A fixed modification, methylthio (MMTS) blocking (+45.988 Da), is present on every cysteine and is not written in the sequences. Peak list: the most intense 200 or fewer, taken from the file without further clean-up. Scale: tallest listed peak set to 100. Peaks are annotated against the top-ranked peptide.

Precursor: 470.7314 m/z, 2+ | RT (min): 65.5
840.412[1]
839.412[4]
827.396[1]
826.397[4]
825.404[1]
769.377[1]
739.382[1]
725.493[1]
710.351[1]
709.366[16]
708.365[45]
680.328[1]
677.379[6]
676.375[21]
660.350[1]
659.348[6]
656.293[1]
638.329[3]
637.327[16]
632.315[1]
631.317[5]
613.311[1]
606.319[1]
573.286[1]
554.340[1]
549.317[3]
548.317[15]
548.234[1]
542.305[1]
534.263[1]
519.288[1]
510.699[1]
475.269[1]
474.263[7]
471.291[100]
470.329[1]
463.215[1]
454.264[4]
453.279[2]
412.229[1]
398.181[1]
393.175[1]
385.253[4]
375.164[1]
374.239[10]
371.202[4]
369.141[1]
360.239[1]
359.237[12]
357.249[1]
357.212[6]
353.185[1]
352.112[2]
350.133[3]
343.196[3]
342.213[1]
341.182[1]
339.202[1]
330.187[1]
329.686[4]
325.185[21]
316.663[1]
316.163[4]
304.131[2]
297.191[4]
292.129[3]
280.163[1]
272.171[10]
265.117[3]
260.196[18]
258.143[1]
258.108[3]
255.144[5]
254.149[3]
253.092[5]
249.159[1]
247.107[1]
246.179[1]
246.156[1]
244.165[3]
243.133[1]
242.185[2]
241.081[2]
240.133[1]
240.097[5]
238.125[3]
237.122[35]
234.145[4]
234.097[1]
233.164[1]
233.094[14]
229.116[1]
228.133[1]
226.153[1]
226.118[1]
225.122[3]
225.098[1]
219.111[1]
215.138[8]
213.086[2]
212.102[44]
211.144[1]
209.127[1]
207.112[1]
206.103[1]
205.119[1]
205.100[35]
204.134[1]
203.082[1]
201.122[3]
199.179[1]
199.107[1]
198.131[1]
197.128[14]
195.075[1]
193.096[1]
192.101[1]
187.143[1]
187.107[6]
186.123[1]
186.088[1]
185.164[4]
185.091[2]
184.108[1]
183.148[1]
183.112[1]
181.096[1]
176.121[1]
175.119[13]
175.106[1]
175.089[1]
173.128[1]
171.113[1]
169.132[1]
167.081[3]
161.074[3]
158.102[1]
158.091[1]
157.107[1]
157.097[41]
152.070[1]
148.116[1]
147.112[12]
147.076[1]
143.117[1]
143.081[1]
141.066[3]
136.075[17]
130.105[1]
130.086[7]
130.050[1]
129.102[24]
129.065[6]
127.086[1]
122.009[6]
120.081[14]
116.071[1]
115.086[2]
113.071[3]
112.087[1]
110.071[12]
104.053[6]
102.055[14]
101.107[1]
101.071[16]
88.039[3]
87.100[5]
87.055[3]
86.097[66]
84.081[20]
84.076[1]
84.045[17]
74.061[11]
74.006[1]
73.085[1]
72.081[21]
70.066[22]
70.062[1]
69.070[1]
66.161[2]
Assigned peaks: 74.061: a1, 86.097: immonium L/I, 87.100: immonium L/I 13C, 88.039: immonium D, 104.053: immonium M, 112.087: immonium R-17, 136.075: immonium Y, 157.107: y1-18, 158.091: y1-17, 175.119: y1, 176.121: y1 13C, 205.100: a2, 206.103: a2 13C, 233.094: b2, 234.097: b2 13C, 246.156: y2, 304.131: b3, 342.213: y3-17, 350.133: internal AYD, 359.237: y3, 360.239: y3 13C, 463.215: internal AYDL, 474.263: y4, 475.269: y4 13C, 637.327: y5, 638.329: y5 13C, 708.365: y6, 709.366: y6 13C, 839.412: y7, 840.412: y7 13C
Putative IDs:
1. TMAYDLAR (confidence 99%)
Mods: none
Molecular formula: C40H65N11O13S
Error: -0.2 ppm
Intensity explained: 27%
Protein: Exportin-T (LOS1, P33418)
Residues: 1024-1031
Species: Saccharomyces cerevisiae
Neutral mass: 939.448 Da
Likely also present: TYQYLPR, 2+, precursor 470.75. Ions: 265.117: b2, 272.171: y2, 385.253: y3, 393.175: b3, 548.317: y4, 676.375: y5

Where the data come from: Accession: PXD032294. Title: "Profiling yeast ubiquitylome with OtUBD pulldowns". Source organism: Saccharomyces cerevisiae. Recorded for this sample: material: whole cell lysate, affinity pulldown eluate; medium: YPD; time: mid-exponential phase. The peptides result from digestion with trypsin. Recorded on Q Exactive.